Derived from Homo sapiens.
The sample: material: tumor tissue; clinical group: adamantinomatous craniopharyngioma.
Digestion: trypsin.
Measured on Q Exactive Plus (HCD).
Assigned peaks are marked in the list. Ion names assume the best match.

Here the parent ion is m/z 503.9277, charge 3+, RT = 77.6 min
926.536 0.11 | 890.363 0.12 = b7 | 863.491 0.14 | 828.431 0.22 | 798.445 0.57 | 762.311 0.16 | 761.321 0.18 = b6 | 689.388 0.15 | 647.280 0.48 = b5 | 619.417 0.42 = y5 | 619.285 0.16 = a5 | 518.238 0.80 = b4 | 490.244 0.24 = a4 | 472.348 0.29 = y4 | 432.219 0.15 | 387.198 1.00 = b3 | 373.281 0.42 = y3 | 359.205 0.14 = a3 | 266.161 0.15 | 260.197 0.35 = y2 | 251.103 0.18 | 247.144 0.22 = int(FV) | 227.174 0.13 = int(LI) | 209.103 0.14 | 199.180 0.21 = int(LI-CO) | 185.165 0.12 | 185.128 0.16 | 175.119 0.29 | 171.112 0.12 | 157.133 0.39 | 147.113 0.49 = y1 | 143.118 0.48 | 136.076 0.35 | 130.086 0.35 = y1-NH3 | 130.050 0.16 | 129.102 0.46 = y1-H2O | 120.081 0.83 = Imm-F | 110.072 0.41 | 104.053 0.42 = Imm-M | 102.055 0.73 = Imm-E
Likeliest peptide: RTEMENEFVLIK selected as M+1
Reliability: 0.65
Not ruled out: RTEMEN[+0.9840]EFVLIK 0.25
The 1 Da shift has two readings: isotope or deamidation.
Precursor neutral mass: 1508.761 Da (M+1 peak)